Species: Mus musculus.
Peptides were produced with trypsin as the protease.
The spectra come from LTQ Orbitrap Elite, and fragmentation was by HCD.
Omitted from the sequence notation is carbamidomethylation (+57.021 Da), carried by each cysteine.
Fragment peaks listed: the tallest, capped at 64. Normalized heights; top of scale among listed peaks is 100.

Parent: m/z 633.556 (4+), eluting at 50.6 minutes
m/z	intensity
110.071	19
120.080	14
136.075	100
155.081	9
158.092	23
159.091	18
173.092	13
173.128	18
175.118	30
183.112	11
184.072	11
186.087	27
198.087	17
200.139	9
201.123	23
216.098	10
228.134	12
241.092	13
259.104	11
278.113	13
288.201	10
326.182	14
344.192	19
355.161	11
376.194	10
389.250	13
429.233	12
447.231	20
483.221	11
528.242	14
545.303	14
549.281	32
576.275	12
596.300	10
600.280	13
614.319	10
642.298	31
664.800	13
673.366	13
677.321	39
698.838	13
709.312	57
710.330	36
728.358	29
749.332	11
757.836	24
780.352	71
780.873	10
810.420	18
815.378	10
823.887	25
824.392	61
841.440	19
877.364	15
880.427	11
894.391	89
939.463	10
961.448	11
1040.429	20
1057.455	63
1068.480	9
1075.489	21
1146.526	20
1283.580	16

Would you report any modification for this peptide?
No, none.

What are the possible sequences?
{"GGSGLNAGSALSYIHANHFTEAGGSR": "secure"}

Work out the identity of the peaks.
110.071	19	Imm-H
120.080	14	Imm-F
136.075	100	Imm-Y
155.081	9	?
158.092	23	y1-NH3
159.091	18	?
173.092	13	?
173.128	18	?
175.118	30	y1
183.112	11	?
184.072	11	b3-H2O
186.087	27	int(AGG)
198.087	17	int(AGS-H2O)
200.139	9	?
201.123	23	?
216.098	10	int(AGS)
228.134	12	?
241.092	13	b4-H2O
259.104	11	b4
278.113	13	?
288.201	10	?
326.182	14	?
344.192	19	?
355.161	11	?
376.194	10	y4
389.250	13	?
429.233	12	?
447.231	20	y5
483.221	11	?
528.242	14	?
545.303	14	?
549.281	32	?
576.275	12	y6
596.300	10	?
600.280	13	?
614.319	10	?
642.298	31	y12++
664.800	13	?
673.366	13	?
677.321	39	y7
698.838	13	y13++
709.312	57	?
710.330	36	?
728.358	29	?
749.332	11	?
757.836	24	?
780.352	71	?
780.873	10	?
810.420	18	?
815.378	10	y15-NH3++
823.887	25	y15++
824.392	61	y8
841.440	19	?
877.364	15	?
880.427	11	y16++
894.391	89	?
939.463	10	?
961.448	11	y9
1040.429	20	?
1057.455	63	?
1068.480	9	?
1075.489	21	y10
1146.526	20	y11
1283.580	16	y12

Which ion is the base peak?
What appears at m/z 136.075 is Imm-Y, namely the immonium ion of tyrosine.

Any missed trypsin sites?
No missed sites.